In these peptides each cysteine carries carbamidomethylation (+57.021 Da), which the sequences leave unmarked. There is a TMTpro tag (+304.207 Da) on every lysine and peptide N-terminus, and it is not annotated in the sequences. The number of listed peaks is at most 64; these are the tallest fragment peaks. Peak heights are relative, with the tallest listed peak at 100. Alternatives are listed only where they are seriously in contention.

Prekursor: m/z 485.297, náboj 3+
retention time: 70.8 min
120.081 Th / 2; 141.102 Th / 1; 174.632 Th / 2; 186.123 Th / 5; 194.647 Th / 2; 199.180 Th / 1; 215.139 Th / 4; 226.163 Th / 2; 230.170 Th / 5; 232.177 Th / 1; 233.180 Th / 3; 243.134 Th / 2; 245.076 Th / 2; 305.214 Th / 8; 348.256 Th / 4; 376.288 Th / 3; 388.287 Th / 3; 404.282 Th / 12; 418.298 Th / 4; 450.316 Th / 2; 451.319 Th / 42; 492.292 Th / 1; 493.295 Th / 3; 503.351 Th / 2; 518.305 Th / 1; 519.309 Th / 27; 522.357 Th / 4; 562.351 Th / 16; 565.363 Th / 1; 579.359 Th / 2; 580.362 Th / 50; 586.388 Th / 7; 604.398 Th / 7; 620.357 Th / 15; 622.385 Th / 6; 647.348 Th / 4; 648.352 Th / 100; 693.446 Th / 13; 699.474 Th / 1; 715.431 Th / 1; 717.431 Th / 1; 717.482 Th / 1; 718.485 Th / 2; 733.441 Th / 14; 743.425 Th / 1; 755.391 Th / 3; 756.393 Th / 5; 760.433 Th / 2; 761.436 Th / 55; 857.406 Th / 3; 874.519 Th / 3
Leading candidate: VDELLEK, 99%
Modified residues: only the fixed ones
Monoisotopic mass: 1452.8685 Da
Matched intensity: 80%
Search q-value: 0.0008
Neutral mass: 1452.869 Da
Residues the ladder does not order: none
Peak assignments: 215.14 [internal EL-CO], 226.16 [y1(2+)], 243.13 [internal EL], 245.08 [internal DE], 305.21 [intact tag], 376.29 [a1], 404.28 [b1], 451.32 [y1], 519.31 [b2], 562.35 [y2-H2O], 580.36 [y2], 620.36 [a3], 648.35 [b3], 693.45 [y3], 733.44 [a4], 743.43 [b4-H2O], 761.44 [b4], 874.52 [b5]

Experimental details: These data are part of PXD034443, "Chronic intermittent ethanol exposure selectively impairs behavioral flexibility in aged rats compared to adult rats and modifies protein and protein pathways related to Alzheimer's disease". The sample was sourced from Rattus norvegicus. Recorded for this sample: material: hippocampus; time: aged (70 weeks old at start); tmt mix: ethanol gavage and water gavage rats; fraction: 23. Proteins were proteolysed with trypsin. Recorded on Q Exactive HF.